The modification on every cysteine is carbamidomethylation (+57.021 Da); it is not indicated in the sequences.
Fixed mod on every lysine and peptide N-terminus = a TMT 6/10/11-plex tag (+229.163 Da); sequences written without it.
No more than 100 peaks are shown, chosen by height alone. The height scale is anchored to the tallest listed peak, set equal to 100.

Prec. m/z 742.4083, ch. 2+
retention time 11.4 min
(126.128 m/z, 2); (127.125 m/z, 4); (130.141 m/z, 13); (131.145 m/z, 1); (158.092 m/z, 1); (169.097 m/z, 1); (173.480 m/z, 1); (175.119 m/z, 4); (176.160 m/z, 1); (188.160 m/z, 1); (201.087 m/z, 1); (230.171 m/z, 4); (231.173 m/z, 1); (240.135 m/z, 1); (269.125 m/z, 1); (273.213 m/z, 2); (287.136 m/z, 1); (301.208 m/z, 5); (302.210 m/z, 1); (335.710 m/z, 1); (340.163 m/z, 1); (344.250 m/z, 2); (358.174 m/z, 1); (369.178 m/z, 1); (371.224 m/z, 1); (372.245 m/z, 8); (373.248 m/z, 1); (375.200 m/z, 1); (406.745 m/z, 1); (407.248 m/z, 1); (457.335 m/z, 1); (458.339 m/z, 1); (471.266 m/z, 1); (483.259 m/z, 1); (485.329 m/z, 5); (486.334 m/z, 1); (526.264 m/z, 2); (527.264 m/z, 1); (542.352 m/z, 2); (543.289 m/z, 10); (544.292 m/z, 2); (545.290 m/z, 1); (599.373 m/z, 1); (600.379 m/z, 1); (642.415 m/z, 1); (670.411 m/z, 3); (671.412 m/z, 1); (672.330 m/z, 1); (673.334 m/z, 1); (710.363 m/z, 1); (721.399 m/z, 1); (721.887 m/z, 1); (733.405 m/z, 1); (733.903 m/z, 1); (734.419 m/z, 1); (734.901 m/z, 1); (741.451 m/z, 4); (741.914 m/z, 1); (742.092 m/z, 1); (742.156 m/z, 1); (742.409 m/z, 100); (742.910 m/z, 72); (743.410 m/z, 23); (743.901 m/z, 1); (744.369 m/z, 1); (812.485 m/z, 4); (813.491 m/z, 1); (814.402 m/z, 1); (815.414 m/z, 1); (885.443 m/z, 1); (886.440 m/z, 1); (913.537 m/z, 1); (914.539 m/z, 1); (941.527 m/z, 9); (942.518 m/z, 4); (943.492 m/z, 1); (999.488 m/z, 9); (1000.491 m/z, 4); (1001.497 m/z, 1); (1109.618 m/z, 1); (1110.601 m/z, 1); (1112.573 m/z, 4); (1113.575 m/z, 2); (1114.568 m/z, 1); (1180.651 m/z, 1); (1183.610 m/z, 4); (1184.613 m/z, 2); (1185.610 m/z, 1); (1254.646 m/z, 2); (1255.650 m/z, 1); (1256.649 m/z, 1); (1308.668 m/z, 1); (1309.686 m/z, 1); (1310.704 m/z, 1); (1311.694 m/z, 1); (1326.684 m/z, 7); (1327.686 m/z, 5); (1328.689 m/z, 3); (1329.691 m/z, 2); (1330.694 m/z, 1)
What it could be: {"AAIGGAAAEPAAER": 0.99}
PTMs: only the fixed ones | Molecular formula: C60[13C]4H107N18[15N]O21 | Calculated mass: 1482.7993 Da | Error: +1.8 ppm | Bonds covered: 11 of 13 | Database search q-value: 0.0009 | Taxon: Chlamydomonas reinhardtii | Measured neutral mass: 1482.802 Da | Residues the ladder does not order: P10-A11
Peaks accounted for: y1 at 175.119, y3 at 375.200, y5 at 543.289, y6 at 672.330, y8 at 814.402, y9 at 885.443, y11 at 999.488, y12 at 1112.573, y13 at 1183.610, b1 at 301.208, b2 at 372.245, b3 at 485.329, b4 at 542.352, b5 at 599.373, b6 at 670.411, b8 at 812.485, b9 at 941.527, b11 at 1109.618, b12 at 1180.651, b13 at 1309.686, y1-17 at 158.092, y2-17 at 287.136, y3-17 at 358.174, y5-17 at 526.264, a1 at 273.213, a2 at 344.250, a3 at 457.335, a6 at 642.415, a9 at 913.537, prec-18^2 at 733.405, prec^2 at 742.409, int PA at 169.097, int AE at 201.087, int PAA at 240.135, int AAEP at 369.178, whole tag at 230.171, reporter ion at 126.128, reporter ion at 127.125, reporter ion at 130.141, reporter ion at 131.145, whole tag M+1 at 231.173, b1 M+1 at 302.210, b2 M+1 at 373.248, a3 M+1 at 458.339, b3 M+1 at 486.334, y5-17 M+1 at 527.264, y5 M+1 at 544.292, y5 M+2 at 545.290, b5 M+1 at 600.379, b6 M+1 at 671.412, y6 M+1 at 673.334, prec-18^2 M+1 at 733.903, prec^2 M+1 at 742.910, prec^2 M+2 at 743.410, b8 M+1 at 813.491, y9 M+1 at 886.440, a9 M+1 at 914.539, y11 M+1 at 1000.491, y11 M+2 at 1001.497, y12 M+1 at 1113.575, y13 M+1 at 1184.613, y13 M+2 at 1185.610

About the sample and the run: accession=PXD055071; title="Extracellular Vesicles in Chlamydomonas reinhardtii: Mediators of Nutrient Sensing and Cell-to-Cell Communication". The analysed material came from Chlamydomonas reinhardtii. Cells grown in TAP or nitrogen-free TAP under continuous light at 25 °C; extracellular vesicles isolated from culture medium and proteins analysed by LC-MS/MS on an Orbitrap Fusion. Experimental condition: material: extracellular vesicles from culture medium. Proteolysis: trypsin. Precursors were fragmented using HCD; instrument: Orbitrap Fusion.